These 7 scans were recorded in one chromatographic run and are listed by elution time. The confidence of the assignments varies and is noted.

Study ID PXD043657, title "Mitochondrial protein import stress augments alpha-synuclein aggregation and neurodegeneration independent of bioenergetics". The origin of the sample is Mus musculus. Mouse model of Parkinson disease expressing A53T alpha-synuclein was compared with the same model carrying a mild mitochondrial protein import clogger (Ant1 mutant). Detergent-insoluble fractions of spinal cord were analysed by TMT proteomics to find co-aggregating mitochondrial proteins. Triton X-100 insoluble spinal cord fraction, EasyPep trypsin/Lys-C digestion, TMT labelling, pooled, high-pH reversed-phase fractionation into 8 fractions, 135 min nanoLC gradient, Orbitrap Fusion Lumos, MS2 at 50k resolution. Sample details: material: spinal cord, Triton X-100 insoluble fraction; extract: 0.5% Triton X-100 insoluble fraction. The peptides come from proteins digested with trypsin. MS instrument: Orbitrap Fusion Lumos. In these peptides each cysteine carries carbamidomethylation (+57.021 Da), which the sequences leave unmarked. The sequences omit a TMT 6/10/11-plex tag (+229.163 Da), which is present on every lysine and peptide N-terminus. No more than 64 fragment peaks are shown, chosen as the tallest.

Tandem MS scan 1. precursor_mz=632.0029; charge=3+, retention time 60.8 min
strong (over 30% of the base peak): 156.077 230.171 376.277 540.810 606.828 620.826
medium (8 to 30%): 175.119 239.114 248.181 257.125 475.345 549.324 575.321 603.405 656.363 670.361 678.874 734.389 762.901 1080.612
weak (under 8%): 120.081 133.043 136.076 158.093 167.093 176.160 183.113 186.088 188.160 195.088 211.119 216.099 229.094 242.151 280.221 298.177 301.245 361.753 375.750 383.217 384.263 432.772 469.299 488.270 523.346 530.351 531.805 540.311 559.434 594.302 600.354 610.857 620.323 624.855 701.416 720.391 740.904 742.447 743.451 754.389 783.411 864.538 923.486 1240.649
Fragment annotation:
m/z 133.043: immonium C(cam)
m/z 136.076: immonium Y
m/z 156.077: y1
m/z 158.093: internal QG-CO
m/z 186.088: internal QG
m/z 216.099: internal NT
m/z 230.171: cleaved tag
m/z 239.114: y2-H2O
m/z 257.125: y2
m/z 375.750: b2 2+
m/z 432.772: b3 2+
m/z 531.805: b5-H2O 2+
m/z 540.810: b5 2+
m/z 559.434: a1
m/z 620.826: b6 2+
m/z 670.361: b7 2+
m/z 734.389: b8 2+
m/z 754.389: b9-NH3 2+
m/z 762.901: b9 2+
m/z 864.538: b3
m/z 1080.612: b5
m/z 1240.649: b6
Best match: KYNTDCVQGLTH
Conf.: confident, 99%
Next best: -
Formula: C76[13C]8H134N20[15N]2O25S
Mass error: +2.6 ppm
Order not fixed by the main ion series: K1-Y2, T4-D5

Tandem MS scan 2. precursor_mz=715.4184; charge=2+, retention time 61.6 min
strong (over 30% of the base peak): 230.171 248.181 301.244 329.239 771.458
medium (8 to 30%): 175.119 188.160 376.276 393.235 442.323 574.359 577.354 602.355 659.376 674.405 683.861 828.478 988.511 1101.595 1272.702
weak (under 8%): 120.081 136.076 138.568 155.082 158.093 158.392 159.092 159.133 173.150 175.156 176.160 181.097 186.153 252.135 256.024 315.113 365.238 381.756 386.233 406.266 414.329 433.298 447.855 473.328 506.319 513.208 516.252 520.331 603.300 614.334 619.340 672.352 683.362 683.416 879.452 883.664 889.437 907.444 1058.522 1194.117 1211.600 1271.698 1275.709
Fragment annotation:
m/z 155.082: internal GP
m/z 230.171: cleaved tag
m/z 252.135: internal GPP
m/z 301.244: a1
m/z 315.113: internal CGP
m/z 329.239: b1
m/z 376.276: y1
m/z 386.233: y6 2+
m/z 414.329: a2
m/z 433.298: y2
m/z 442.323: b2
m/z 520.331: y3
m/z 574.359: a3
m/z 577.354: y4
m/z 602.355: b3
m/z 659.376: b4
m/z 674.405: y5
m/z 771.458: y6
m/z 828.478: y7
m/z 988.511: y8
m/z 1101.595: y9
Best match: VLCGPPGSGK
Conf.: confident, 99%
Next best: -
Formula: C57[13C]8H110N14[15N]2O17S
Mass error: +4.0 ppm
Order not fixed by the main ion series: none

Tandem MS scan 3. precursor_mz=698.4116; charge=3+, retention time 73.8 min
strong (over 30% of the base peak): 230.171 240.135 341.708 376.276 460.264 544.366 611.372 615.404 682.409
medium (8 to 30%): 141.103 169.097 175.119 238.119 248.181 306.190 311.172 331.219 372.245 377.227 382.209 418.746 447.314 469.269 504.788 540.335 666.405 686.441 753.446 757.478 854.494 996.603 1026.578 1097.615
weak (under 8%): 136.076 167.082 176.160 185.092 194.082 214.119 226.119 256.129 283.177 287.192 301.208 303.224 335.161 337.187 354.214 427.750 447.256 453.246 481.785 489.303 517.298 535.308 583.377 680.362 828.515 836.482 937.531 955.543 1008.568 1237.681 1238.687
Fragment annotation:
m/z 141.103: internal AP-CO
m/z 169.097: internal AP
m/z 214.119: internal AAA
m/z 230.171: cleaved tag
m/z 240.135: internal APA
m/z 301.208: b1
m/z 311.172: internal APAA
m/z 372.245: b2
m/z 376.276: y1
m/z 382.209: internal PAAAA
m/z 447.314: y2
m/z 453.246: internal PAAAAA
m/z 540.335: b4
m/z 544.366: y3
m/z 583.377: a5
m/z 611.372: b5
m/z 615.404: y4
m/z 682.409: b6
m/z 686.441: y5
m/z 753.446: b7
m/z 757.478: y6
m/z 828.515: y7
m/z 836.482: b8-H2O
m/z 854.494: b8
m/z 937.531: b9-H2O
m/z 955.543: b9
m/z 996.603: y9
m/z 1008.568: b10-H2O
m/z 1026.578: b10
m/z 1097.615: b11
Best match: AAPAAAATTAAPAAAAAPAK
Conf.: confident, 99%
Next best: -
Formula: C87[13C]8H159N23[15N]2O27
Mass error: +4.0 ppm
Order not fixed by the main ion series: P3-A4, P12-A13

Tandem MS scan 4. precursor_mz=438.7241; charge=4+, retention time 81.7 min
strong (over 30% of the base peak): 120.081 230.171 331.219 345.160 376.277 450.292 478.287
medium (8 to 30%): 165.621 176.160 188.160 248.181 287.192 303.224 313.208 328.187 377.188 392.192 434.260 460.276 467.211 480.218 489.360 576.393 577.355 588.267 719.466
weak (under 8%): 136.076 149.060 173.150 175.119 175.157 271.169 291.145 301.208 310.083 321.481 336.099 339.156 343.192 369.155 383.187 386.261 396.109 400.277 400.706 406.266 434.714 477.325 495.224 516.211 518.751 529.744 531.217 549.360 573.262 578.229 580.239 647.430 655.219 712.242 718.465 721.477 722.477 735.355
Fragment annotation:
m/z 120.081: immonium F
m/z 230.171: cleaved tag
m/z 303.224: a1
m/z 331.219: b1
m/z 376.277: y1
m/z 392.192: y5-NH3 2+
m/z 400.706: y5 2+
m/z 450.292: a2
m/z 460.276: b2-H2O
m/z 478.287: b2
m/z 489.360: y2
m/z 549.360: a3
m/z 576.393: y3
m/z 577.355: b3
m/z 588.267: y9 2+
m/z 647.430: y4
Best match: TFVSGACDASIK + a calcium ion in place of two protons (+37.947 Da) (site open)
Conf.: fairly confident, 90%
Next best: -

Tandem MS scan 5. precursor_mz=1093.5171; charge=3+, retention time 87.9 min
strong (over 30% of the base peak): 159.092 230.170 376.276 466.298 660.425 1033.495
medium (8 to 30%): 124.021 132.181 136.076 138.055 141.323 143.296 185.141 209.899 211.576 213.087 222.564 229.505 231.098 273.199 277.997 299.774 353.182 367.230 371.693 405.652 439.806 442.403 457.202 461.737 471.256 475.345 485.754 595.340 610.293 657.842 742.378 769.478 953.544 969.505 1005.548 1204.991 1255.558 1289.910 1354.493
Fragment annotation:
m/z 136.076: immonium Y
m/z 159.092: immonium W
m/z 213.087: internal ET-H2O
m/z 230.170: cleaved tag
m/z 231.098: internal ET
m/z 367.230: b1
m/z 371.693: b4 2+
m/z 376.276: y1
m/z 466.298: b2
m/z 475.345: y2
m/z 595.340: b3
m/z 610.293: b7 2+
m/z 660.425: y4
m/z 742.378: b4
m/z 969.505: b6-CH4SO
m/z 1005.548: y7
m/z 1033.495: b6
Best match: HVEM(ox)YQWVETEESSEYTEDGQVK selected as M+1
Conf.: fairly confident, 90%
Next best: -
Formula: C137[13C]8H215N31[15N]2O51S
Order not fixed by the main ion series: Y5-Q6, V8-Y16, T17-D19, G20-Q21

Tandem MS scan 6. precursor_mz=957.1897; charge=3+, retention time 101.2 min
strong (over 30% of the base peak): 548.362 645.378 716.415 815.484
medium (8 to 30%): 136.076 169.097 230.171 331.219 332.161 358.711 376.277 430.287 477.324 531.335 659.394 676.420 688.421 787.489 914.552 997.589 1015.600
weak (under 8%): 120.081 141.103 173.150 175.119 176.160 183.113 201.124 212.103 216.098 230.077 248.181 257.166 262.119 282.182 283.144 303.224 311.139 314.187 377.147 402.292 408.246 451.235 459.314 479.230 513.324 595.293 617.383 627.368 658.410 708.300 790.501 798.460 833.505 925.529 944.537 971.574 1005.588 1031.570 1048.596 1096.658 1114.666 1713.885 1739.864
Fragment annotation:
m/z 120.081: immonium F
m/z 136.076: immonium Y
m/z 141.103: internal PA-CO
m/z 169.097: internal PA
m/z 183.113: internal VT-H2O
m/z 201.124: internal VT
m/z 216.098: internal TN
m/z 230.077: internal ND
m/z 230.171: cleaved tag
m/z 262.119: internal FN
m/z 283.144: internal YF-CO
m/z 303.224: a1
m/z 311.139: internal YF
m/z 331.219: b1
m/z 332.161: internal PAY
m/z 376.277: y1
m/z 377.147: internal FND
m/z 402.292: a2
m/z 430.287: b2
m/z 459.314: y2-H2O
m/z 477.324: y2
m/z 479.230: internal PAYF
m/z 513.324: b3-H2O
m/z 531.335: b3
m/z 548.362: y3
m/z 617.383: a4
m/z 627.368: b4-H2O
m/z 645.378: b4
m/z 659.394: y4-H2O
m/z 688.421: a5
m/z 708.300: internal PAYFND
m/z 716.415: b5
m/z 787.489: a6
m/z 798.460: b6-NH3
m/z 815.484: b6
m/z 833.505: y5
m/z 914.552: b7
m/z 944.537: y6-NH3
m/z 997.589: b8-H2O
m/z 1015.600: b8
m/z 1031.570: y7-NH3
m/z 1048.596: y7
m/z 1096.658: b9-H2O
m/z 1114.666: b9
Best match: TVTNAVVTVPAYFNDSQRQ(deam)ATK
Conf.: tentative, 50%
Next best: TVTNAVVTVPAYFNDSQ(deam)RQATK (tentative, 40%)

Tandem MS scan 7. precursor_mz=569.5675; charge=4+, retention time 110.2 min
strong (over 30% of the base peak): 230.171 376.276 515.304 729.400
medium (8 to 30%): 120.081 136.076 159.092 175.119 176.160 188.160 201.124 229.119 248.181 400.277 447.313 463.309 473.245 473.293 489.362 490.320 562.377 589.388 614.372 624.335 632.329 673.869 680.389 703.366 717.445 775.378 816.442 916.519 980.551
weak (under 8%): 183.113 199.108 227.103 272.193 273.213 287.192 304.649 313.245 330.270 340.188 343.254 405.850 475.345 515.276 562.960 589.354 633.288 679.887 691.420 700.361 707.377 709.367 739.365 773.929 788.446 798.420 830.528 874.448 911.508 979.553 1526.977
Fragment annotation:
m/z 230.171: cleaved tag
m/z 287.192: b1
m/z 376.276: y1
m/z 400.277: b2
m/z 473.293: y2-NH3
m/z 490.320: y2
m/z 515.304: b3
m/z 589.388: y3
m/z 614.372: b4
m/z 624.335: y8 2+
m/z 673.869: y9 2+
m/z 717.445: y4
m/z 729.400: b5
m/z 773.929: y11 2+
m/z 798.420: b6-H2O
m/z 830.528: y5
m/z 911.508: b7-H2O
Best match: GLDVDSLVIEHIQVNK + a calcium ion in place of two protons (+37.947 Da) (site open)
Conf.: fairly confident, 90%
Next best: -